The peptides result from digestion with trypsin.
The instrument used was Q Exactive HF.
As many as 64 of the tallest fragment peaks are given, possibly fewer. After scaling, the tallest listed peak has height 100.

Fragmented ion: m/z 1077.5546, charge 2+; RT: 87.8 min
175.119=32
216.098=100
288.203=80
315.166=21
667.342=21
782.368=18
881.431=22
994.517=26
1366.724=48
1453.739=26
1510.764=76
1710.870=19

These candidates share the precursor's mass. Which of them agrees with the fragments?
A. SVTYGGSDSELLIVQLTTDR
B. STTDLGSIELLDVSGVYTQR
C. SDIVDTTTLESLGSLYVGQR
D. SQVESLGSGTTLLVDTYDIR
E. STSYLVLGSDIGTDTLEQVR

SQVESLGSGTTLLVDTYDIR, candidate D. The b and y ions that match come to 1 for A, 1 for B, 1 for C, 12 for D and 2 for E.

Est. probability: 0.99
Fragment ions: 175.119 is y1, 216.098 is b2, 288.203 is y2, 315.166 is b3, 667.342 is y5, 782.368 is y6, 881.431 is y7, 994.517 is y8, 1366.724 is y12, 1453.739 is y13, 1510.764 is y14, 1710.870 is y16